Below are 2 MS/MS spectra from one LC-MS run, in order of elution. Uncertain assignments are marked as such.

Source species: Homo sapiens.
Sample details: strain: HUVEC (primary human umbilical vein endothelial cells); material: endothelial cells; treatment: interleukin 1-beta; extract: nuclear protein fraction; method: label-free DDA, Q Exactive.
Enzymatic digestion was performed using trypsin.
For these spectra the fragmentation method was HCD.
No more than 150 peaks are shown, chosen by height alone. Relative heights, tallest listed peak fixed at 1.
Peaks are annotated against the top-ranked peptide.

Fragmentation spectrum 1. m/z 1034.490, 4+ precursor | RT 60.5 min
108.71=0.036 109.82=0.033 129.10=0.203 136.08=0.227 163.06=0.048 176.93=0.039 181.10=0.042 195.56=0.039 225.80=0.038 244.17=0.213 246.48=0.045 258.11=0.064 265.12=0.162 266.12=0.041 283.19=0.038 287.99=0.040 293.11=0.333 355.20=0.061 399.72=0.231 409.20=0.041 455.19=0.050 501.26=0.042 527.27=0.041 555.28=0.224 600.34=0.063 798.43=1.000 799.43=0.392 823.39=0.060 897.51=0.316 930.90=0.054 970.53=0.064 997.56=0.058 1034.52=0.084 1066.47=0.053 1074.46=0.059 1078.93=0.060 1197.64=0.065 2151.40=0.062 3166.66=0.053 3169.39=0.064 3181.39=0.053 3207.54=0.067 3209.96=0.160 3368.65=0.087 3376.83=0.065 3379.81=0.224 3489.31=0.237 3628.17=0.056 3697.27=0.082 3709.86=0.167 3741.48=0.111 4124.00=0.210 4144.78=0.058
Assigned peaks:
ion	m/z
y(2)	244.17
y(4)	501.26
y(5)	600.34
y(7)	798.43
y(7)++	399.72
y(8)	897.51
y(12)	1197.64
b(2)	293.11
b(7)	823.39
b(9)	1066.47
y(1)-H2O	129.10
y(3)-H2O	355.20
a(2)	265.12
internal-QE	258.11
internal-PTVQE	555.28
imm(Y)	136.08
a(2) M+1	266.12
y(7) M+1	799.43
Peptide call: YEVSKSENENQEQIEESKEQQEPSSGGSVVPTVQEPK with an M+1 precursor 0.85
Chemical formula: C172H273N47O71
Share of listed intensity explained: 59%

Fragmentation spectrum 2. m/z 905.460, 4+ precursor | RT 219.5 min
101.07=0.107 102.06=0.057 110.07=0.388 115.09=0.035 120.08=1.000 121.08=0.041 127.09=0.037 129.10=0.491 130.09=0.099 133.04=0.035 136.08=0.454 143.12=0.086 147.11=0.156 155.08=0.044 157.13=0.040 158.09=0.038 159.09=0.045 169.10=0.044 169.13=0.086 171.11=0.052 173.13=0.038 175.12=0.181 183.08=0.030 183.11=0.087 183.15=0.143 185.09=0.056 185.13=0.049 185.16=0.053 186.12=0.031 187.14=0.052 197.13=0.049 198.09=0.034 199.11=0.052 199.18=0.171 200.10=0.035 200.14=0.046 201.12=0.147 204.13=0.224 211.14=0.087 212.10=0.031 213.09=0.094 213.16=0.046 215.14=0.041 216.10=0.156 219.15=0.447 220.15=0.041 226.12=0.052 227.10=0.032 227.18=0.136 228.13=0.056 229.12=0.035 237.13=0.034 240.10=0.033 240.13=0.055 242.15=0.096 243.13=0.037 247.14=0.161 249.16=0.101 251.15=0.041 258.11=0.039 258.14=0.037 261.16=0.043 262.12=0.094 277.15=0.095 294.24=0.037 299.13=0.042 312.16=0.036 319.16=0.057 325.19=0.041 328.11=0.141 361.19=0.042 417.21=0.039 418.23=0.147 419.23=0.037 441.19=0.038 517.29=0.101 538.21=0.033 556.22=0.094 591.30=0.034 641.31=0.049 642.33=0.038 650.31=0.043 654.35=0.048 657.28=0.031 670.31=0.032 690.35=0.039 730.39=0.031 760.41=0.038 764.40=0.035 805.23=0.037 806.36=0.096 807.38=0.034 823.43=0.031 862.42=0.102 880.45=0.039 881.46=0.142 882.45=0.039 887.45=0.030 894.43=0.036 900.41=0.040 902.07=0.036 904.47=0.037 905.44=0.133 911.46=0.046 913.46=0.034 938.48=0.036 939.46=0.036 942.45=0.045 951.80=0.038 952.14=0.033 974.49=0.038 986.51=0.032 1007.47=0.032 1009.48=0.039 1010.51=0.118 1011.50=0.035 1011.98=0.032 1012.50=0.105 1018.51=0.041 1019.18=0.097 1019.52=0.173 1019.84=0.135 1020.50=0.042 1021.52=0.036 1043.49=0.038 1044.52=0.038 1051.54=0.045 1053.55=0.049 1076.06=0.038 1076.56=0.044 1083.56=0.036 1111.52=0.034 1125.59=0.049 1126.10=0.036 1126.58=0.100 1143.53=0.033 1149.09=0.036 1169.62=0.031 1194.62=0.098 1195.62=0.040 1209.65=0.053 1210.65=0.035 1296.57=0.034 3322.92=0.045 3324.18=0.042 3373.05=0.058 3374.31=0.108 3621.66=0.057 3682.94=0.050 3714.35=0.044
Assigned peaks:
ion	m/z
y(1)	147.11
y(2)	204.13
y(3)	319.16
y(4)	418.23
y(5)	517.29
y(6)	654.35
y(8)	911.46
y(9)	1010.51
y(11)	1209.65
y(19)++	1076.06
y(20)++	1125.59
y(27)+++	1019.18
b(2)	247.14
b(3)	361.19
y(1)-H2O	129.10
y(1)-NH3	130.09
y(2)-H2O	186.12
y(7)-H2O	764.40
y(8)-NH3	894.43
b(6)-H2O	642.33
a(2)	219.15
internal-PDD	328.11
internal-PDDL	441.19
internal-PDDLD	556.22
imm(Q)	101.07
imm(E)	102.06
imm(H)	110.07
imm(F)	120.08
imm(Y)	136.08
imm(F) M+1	121.08
a(2) M+1	220.15
y(4) M+1	419.23
y(9) M+1	1011.50
y(19)++ M+1	1076.56
y(11) M+1	1210.65
Peptide call: VFNTTPDDLDLHVIYDVSHNIAKVEQHVVDGK with an M+1 precursor 0.80; or VFNTTPDDLDLHVIYDVSHN[+0.9840]IAKVEQHVVDGK 0.05